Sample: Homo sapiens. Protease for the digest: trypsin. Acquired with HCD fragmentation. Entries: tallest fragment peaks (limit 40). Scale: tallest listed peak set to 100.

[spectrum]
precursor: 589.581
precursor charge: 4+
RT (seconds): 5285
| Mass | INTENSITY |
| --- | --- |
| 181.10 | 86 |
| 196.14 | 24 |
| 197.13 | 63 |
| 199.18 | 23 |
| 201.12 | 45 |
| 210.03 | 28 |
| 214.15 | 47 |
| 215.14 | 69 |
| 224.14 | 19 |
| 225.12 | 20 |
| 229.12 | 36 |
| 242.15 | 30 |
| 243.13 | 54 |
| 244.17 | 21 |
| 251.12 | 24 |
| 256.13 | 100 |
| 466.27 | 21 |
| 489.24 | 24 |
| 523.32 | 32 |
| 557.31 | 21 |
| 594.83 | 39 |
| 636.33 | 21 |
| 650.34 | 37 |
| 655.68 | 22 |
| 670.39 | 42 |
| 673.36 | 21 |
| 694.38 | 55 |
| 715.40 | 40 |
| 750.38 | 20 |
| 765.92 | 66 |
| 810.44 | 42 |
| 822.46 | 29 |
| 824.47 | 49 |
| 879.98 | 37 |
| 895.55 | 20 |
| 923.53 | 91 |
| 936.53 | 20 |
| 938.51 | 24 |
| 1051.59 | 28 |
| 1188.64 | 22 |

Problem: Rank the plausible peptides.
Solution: {"QLLELN(+0.98)LTLQHLQGGHADLIK": "99%"}

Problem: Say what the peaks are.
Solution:
m/z 214.15: a2
m/z 224.14: b2-H2O
m/z 225.12: b2-NH3
m/z 242.15: b2
m/z 466.27: b4-H2O
m/z 594.83: y11++
m/z 650.34: y12-NH3++
m/z 694.38: b6-H2O
m/z 715.40: y13++
m/z 765.92: y14++
m/z 810.44: y8
m/z 822.46: y15++
m/z 879.98: y16++
m/z 936.53: y17++
m/z 938.51: y9
m/z 1051.59: y10
m/z 1188.64: y11

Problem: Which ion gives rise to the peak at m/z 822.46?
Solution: The peak at m/z 822.46 comes from y15++, that is, the last 15 residues (LTLQHLQGGHADLIK), charge 2+.

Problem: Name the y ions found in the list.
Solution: y8, y9, y10, y11, y13, y14, y15, y16 and y17.